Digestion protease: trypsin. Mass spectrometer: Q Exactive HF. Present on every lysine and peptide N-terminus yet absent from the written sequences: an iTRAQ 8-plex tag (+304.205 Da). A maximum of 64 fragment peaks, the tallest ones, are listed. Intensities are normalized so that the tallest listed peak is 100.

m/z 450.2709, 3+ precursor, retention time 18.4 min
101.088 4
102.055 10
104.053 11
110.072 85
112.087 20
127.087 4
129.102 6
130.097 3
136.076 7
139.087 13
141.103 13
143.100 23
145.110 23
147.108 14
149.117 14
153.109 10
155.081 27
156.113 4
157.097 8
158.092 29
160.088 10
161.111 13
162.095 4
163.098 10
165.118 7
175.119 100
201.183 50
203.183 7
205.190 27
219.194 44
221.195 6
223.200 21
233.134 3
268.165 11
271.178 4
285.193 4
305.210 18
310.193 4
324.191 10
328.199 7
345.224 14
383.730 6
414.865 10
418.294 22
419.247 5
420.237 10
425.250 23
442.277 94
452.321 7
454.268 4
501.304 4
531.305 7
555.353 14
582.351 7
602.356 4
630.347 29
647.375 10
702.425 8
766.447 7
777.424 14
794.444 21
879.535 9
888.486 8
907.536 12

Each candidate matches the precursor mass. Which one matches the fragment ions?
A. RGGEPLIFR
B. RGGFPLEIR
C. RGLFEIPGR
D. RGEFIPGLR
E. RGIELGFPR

Choose D, RGEFIPGLR. Matched b and y ions per candidate: 2 for A, 3 for B, 5 for C, 11 for D and 3 for E.

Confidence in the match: 0.99
Fragment annotation: 102.06 (E immonium); 112.09 (R-NH3 immonium); 158.09 (y1-NH3); 175.12 (y1); 268.17 (int. IPG); 271.18 (y2-NH3); 305.21 (cleaved tag); 324.19 (b3++); 328.20 (y3-NH3); 345.22 (y3); 425.25 (y4-NH3); 442.28 (y4); 454.27 (b5++); 501.30 (b2-NH3); 531.31 (b7++); 630.35 (b3-NH3); 647.38 (b3); 702.43 (y6); 766.45 (a4); 777.42 (b4-NH3); 794.44 (b4); 879.54 (a5); 888.49 (y8); 907.54 (b5)